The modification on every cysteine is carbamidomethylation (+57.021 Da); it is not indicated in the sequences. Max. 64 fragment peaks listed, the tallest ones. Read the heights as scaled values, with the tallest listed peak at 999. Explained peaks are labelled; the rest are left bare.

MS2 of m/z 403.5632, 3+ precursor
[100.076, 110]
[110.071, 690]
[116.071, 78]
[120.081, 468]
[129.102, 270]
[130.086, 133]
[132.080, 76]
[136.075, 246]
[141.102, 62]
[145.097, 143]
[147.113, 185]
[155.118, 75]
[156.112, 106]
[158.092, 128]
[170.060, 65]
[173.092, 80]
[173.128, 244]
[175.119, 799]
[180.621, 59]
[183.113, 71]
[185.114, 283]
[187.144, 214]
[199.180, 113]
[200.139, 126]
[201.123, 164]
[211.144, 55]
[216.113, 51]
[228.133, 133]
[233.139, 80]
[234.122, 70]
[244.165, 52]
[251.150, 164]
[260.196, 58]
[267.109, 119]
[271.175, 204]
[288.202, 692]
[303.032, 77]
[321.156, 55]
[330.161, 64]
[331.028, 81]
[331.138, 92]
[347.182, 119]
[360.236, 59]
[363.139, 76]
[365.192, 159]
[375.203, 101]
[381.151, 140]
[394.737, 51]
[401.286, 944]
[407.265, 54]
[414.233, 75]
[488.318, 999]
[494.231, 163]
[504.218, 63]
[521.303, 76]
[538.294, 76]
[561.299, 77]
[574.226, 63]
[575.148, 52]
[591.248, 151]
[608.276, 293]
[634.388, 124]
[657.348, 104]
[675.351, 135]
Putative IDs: none found
Observed mass: 1207.668 Da

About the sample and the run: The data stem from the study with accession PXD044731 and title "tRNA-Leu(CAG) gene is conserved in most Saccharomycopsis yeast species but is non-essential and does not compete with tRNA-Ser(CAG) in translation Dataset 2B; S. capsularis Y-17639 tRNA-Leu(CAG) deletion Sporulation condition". Sample species: Saccharomycopsis capsularis. Conditions of this sample: strain: NRRL Y-17639; genotype: tRNA-Leu(CAG) deletion; material: cells; treatment: sporulation condition; medium: YM agar; time: 24 days at 25 °C. Digestion protease: trypsin. Source instrument: Q Exactive. Charge deconvolution was applied to those fragments whose charge was readable.